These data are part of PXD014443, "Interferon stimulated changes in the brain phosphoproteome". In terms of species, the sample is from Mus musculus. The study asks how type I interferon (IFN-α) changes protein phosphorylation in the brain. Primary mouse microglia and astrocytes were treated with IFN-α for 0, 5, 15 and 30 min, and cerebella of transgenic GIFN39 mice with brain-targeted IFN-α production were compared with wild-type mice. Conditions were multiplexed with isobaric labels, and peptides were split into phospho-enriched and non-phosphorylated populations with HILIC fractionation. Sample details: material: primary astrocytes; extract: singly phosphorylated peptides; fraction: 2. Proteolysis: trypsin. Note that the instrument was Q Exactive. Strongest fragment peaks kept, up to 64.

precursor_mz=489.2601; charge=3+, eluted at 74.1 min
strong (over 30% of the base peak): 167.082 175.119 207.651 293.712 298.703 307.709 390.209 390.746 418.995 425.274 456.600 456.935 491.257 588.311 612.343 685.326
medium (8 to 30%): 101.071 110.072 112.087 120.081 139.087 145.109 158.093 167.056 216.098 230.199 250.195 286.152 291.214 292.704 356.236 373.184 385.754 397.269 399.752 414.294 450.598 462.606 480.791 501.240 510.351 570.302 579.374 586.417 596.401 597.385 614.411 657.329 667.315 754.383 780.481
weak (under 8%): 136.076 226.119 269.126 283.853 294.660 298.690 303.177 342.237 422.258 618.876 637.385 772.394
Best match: [iTRAQ4plex]-LRLSPS[Phospho]PTSQR
Confidence: confident, 99%
PTMs: an iTRAQ 4-plex tag on the N-terminus and phosphorylation on S6
Monoisotopic mass: 1464.7572 Da
Bonds covered: 8 of 10
Protein match: Prelamin-A/C (Lmna, P48678)
Position in protein: 387-397
Species: Mus musculus
Stretches of unproven order: L1-R2, L3-S4
Annotation:
101.071 → imm(Q)
112.087 → imm(R-NH3)
145.109 → cleaved tag
158.093 → y1-NH3
175.119 → y1
207.651 → b2++
216.098 → internal SQ
230.199 → a1
286.152 → y2-NH3
294.660 → y5++
298.703 → b4-H2O++
303.177 → y2
307.709 → b4++
356.236 → b5++
373.184 → y3-NH3
390.209 → y3
390.746 → b6-H3PO4++
397.269 → b2-NH3
414.294 → b2
456.600 → parent-H3PO4+++
456.935 → parent-H3PO4+++ 13C
491.257 → y4
510.351 → b3-NH3
570.302 → y5-H2O
586.417 → a4
588.311 → y5
596.401 → b4-H2O
597.385 → b4-NH3
614.411 → b4
657.329 → y6-H3PO4
754.383 → y7-H3PO4
780.481 → b6-H3PO4